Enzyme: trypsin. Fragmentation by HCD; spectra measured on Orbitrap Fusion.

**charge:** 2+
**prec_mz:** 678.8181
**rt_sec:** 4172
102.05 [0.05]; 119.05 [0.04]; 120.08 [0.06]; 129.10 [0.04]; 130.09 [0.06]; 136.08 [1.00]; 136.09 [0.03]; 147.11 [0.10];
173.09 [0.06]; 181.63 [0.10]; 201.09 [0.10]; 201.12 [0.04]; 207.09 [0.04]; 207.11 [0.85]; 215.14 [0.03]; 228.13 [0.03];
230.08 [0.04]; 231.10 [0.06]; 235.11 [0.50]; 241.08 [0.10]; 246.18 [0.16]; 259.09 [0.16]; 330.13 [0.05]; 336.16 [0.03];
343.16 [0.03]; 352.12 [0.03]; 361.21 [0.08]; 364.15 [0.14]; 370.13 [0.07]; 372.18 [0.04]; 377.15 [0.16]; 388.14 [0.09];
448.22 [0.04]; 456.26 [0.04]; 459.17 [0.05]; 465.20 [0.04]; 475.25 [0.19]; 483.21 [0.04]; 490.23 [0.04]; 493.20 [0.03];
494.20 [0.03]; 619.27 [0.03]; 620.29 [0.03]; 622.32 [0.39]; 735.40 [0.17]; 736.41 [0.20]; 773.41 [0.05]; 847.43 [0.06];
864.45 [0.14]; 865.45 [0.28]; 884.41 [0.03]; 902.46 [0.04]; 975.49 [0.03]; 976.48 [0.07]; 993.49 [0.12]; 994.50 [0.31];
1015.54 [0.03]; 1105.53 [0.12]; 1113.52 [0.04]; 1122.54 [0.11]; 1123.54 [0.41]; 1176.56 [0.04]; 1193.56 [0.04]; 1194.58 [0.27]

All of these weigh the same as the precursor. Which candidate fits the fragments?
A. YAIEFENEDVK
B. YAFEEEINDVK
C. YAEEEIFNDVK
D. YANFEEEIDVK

C
Counting the matched b and y ions gives 6 for A, 7 for B, 13 for C and 6 for D.

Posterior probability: 0.99
Explained peaks:
- 102.05: Imm-E
- 120.08: Imm-F
- 129.10: y1-H2O
- 130.09: y1-NH3
- 136.08: Imm-Y
- 147.11: y1
- 173.09: internal AE-CO
- 201.09: internal AE
- 207.11: a2
- 230.08: internal ND
- 231.10: internal EE-CO
- 235.11: b2
- 241.08: internal EE-H2O
- 246.18: y2
- 259.09: internal EE
- 330.13: internal AEE
- 336.16: a3
- 361.21: y3
- 364.15: b3
- 370.13: internal EEE-H2O
- 372.18: internal EEI
- 377.15: internal FND
- 388.14: internal EEE
- 459.17: internal AEEE
- 465.20: a4
- 475.25: y4
- 490.23: internal IFND
- 493.20: b4
- 622.32: y5
- 735.40: y6
- 864.45: y7
- 975.49: y8-H2O
- 993.49: y8
- 1122.54: y9
- 1193.56: y10